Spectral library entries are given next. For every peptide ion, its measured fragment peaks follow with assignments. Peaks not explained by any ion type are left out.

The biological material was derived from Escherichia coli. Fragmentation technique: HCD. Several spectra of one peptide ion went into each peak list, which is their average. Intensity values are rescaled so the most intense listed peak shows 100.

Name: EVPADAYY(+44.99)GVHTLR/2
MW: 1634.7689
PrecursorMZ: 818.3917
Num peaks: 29
136.08 35 imm Y
141.10 51 internal-PA-CO
169.10 43 internal-PA
169.13 11 internal-VP-CO
175.12 54 y1
187.14 16 internal-TL-CO
197.13 28 internal-VP
201.12 59 a2
211.11 10 b2-H2O
215.14 10 internal-TL
229.12 17 b2
284.12 100 internal-PAD
288.21 26 y2
355.16 43 internal-PADA
365.15 9 internal-Y(+44.99)GV
389.25 18 y3
526.31 35 y4
620.29 21 y10^2
625.38 11 y5
682.40 38 y6
695.33 19 y12-H2O^2
704.33 95 y12^2
890.45 60 y7
1053.51 75 y8
1124.55 68 y9
1125.54 29 y9+i
1239.57 81 y10
1310.61 45 y11
1407.67 42 y12
Match confidence: 98%

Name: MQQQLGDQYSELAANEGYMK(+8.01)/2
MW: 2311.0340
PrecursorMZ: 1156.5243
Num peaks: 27
101.07 67 imm Q
104.05 100 imm M
136.08 83 imm Y
137.12 50 y1-H2O
155.13 31 y1
185.13 21 internal-LA
242.15 13 internal-QL
243.08 25 b2-NH3
260.11 96 b2
286.14 20 internal-LGD
286.17 37 y2
330.16 11 internal-SEL
371.14 15 b3-NH3
385.18 10 internal-QQQ
388.16 49 b3
449.23 16 y3
499.20 11 b4-NH3
506.25 52 y4
516.22 19 b4
617.28 14 y5-H2O
635.29 29 y5
732.31 11 y6-NH3
749.34 39 y6
820.37 44 y7
891.41 37 y8
1004.49 16 y9
1220.57 16 y11
Match confidence: 99%

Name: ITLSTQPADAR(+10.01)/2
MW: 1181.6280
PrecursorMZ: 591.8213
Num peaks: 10
101.07 44 imm Q
185.13 100 y1
187.14 48 a2
197.13 49 b2-H2O
215.14 29 b2
256.16 92 y2
539.28 43 y5
768.38 15 y7
855.42 34 y8
968.50 22 y9
Match confidence: 99%